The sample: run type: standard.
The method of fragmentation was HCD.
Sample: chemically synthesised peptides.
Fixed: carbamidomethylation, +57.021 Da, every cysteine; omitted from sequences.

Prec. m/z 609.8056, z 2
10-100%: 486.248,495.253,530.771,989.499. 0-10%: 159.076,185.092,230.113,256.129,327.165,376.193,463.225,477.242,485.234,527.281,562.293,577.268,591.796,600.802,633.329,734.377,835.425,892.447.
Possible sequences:
1. TGAPGTTAVSSNR (99%)
Modifications: none
Elemental formula: C48H83N17O20
Precursor error: -2.8 ppm
Bonds covered: 9 of 12
Order taken from the database: T1-G2, S11-R13
Explained peaks: 159.076 is b(2), 230.113 is b(3), 256.129 is int PGT, 327.165 is b(4), 376.193 is y(3), 463.225 is y(4), 485.234 is b(6), 486.248 is y(10)-H2O++, 495.253 is y(10)++, 527.281 is int PGTTAV, 530.771 is y(11)++, 562.293 is y(5), 600.802 is parent-H2O++, 633.329 is y(6), 734.377 is y(7), 835.425 is y(8), 892.447 is y(9), 989.499 is y(10)